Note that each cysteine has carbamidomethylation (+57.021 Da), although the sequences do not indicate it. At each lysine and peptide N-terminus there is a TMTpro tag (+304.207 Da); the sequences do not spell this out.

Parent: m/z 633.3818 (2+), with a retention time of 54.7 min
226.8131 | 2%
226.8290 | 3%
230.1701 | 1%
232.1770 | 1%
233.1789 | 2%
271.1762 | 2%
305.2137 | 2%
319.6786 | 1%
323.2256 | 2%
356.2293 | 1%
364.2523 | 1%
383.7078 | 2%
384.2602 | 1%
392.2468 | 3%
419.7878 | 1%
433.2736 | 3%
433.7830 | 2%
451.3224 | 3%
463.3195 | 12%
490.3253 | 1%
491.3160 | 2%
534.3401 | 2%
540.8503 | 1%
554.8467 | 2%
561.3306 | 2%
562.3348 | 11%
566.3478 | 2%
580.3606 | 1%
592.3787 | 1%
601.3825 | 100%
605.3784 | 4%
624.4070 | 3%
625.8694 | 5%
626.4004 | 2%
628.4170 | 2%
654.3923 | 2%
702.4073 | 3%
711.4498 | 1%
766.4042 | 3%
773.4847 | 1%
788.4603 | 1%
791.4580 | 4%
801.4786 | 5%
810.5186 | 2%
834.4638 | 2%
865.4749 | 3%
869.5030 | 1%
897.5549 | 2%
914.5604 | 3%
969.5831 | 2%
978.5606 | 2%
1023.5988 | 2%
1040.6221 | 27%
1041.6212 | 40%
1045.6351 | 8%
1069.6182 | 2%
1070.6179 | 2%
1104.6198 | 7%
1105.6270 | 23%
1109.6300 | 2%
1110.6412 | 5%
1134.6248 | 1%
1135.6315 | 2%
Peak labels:
628.42	y6
392.25	b1 +S
491.32	b2 +V
766.40	b5 +M(ox)AG
865.47	b6 +V
978.56	b7 +I
271.18	y2-NH3
384.26	y3-NH3
711.45	y7-CH4SO
810.52	y8-CH4SO
702.41	b5-CH4SO
801.48	b6-CH4SO
914.56	b7-CH4SO
364.25	a1
463.32	a2
601.38	precursor-CH4SO++
305.21	intact tag
Match: SVM(ox)AGVIIR
Posterior probability: 90%
Formula: C49[13C]7H101N13[15N]2O15S
Monoisotopic mass: 1264.7498 Da
Intensity explained: 42%
Cleavages seen: 6 of 8
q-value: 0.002
Order not shown by the fragments: A4-G5, I8-R9

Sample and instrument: Enzyme: trypsin. MS instrument: Orbitrap Fusion Lumos.